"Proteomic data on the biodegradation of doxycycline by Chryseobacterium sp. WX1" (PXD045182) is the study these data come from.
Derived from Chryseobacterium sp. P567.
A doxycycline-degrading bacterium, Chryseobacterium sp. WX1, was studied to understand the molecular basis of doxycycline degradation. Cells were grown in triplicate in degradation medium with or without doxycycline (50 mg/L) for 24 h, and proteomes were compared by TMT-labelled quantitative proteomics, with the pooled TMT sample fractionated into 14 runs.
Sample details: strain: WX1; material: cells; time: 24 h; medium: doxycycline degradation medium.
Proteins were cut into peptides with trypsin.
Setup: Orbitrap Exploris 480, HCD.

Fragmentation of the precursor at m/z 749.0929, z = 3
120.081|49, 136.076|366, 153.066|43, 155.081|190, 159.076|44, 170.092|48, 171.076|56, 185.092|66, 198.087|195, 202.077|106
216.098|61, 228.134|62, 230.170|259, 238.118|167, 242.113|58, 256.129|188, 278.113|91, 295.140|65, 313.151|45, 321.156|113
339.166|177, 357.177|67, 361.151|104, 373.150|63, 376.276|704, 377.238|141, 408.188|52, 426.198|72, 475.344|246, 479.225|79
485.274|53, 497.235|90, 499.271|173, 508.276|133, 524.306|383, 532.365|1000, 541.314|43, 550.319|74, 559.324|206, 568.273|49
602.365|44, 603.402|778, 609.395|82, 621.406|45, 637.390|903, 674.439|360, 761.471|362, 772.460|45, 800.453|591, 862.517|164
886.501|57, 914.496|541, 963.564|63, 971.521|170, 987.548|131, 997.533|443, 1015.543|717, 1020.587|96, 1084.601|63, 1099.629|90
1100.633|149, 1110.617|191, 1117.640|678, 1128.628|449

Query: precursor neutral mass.
M = (m/z − 1.00728) × 3 = 2244.257 Da.

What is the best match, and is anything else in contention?
[+229.1629]-FFIYNTLPGTTSAAGVK[+229.1629]
Confidence in the match: 99%

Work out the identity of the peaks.
120.081: F immonium, 136.076: Y immonium, 155.081: int(PG), 159.076: int(GT), 198.087: int(NT-H2O), 216.098: int(NT), 228.134: int(AGV), 230.170: cleaved tag, 238.118: int(PGT-H2O), 256.129: int(PGT), 278.113: int(YN), 357.177: int(PGTT), 376.276: y1, 377.238: b1, 475.344: y2, 524.306: b2, 532.365: y3, 550.319: y10-H2O 2+, 559.324: y10 2+, 603.402: y4, 609.395: a3, 637.390: b3, 674.439: y5, 761.471: y6, 772.460: a4, 800.453: b4, 862.517: y7, 886.501: a5, 914.496: b5, 963.564: y8, 987.548: a6, 997.533: b6-H2O, 1015.543: b6, 1020.587: y9, 1099.629: y10-H2O, 1100.633: a7, 1110.617: b7-H2O, 1117.640: y10, 1128.628: b7

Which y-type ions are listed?
y1, y2, y3, y4, y5, y6, y7, y8, y9 and y10.

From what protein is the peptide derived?
Aconitate hydratase (AOB46_09480, A0A0N1KS13, Chryseobacterium indologenes), residues 51 to 67; it is shared, with other genes numbering 5.

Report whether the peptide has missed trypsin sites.
None were missed.